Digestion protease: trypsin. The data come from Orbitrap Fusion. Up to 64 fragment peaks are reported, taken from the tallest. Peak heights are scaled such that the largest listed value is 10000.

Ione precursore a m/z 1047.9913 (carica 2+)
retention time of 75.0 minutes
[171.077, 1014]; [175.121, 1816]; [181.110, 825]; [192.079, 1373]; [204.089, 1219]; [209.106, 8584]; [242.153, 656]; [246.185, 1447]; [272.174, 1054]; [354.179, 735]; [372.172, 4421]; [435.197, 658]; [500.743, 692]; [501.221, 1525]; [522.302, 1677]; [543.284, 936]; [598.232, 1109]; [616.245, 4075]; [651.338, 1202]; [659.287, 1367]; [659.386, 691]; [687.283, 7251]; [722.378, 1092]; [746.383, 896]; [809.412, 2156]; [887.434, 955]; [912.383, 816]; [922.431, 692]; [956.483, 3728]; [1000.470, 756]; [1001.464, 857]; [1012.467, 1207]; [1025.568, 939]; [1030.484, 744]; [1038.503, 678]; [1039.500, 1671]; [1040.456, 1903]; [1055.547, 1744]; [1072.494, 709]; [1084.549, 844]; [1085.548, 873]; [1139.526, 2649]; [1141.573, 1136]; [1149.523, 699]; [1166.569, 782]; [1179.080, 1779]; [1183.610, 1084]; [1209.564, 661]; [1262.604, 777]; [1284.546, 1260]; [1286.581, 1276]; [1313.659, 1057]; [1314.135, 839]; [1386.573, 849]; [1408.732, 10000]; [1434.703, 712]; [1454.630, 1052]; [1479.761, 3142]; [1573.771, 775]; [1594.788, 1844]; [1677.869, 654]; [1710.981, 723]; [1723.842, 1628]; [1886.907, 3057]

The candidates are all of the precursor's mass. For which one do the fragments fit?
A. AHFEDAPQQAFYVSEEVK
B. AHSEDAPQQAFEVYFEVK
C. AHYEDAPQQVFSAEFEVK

Answer: C (AHYEDAPQQVFSAEFEVK). The b and y ions that match come to 4 for A, 5 for B and 22 for C.

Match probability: 0.99
Annotation: 181.110 (a2+), 209.106 (b2+), 246.185 (y2+), 354.179 (internal PQQ), 372.172 (b3+), 501.221 (b4+), 522.302 (y4+), 598.232 (b5-H2O+), 616.245 (b5+), 651.338 (y5+), 659.287 (a6+), 687.283 (b6+), 722.378 (y6+), 809.412 (y7+), 912.383 (b8+), 956.483 (y8+), 1012.467 (y17++), 1039.500 (p-NH3++), 1040.456 (b9+), 1055.547 (y9+), 1139.526 (b10+), 1166.569 (y10-NH3+), 1183.610 (y10+), 1286.581 (b11+), 1408.732 (y12+), 1479.761 (y13+), 1594.788 (y14+), 1723.842 (y15+), 1886.907 (y16+)